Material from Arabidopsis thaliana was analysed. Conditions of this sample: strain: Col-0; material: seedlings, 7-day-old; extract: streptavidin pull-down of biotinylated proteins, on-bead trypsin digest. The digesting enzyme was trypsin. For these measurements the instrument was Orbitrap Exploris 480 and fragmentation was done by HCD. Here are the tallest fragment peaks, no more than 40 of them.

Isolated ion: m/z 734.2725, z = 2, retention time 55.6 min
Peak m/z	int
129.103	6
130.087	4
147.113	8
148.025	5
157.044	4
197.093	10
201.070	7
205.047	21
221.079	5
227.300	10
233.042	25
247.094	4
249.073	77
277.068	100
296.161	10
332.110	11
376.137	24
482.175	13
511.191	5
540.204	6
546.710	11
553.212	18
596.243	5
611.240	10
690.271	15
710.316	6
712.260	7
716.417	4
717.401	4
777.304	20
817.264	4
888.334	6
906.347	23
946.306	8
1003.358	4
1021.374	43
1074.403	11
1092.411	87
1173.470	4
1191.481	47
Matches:
#1 [Delta:H(2)C(2)]-TC[Methylthio]VADESHAGC[Methylthio]EK 65%
Matched peaks:
y1 147.113
y4 482.175
y5 553.212
y6 690.271
y7 777.304
y8 906.347
y9 1021.374
y9(2+) 511.191
y10 1092.411
y10(2+) 546.710
y11 1191.481
y11(2+) 596.243
b2 277.068
b3 376.137
y1-H2O 129.103
y1-NH3 130.087
y8-H2O 888.334
y9-H2O 1003.358
y10-H2O 1074.403
y11-H2O 1173.470
a2 249.073
internal DES 332.110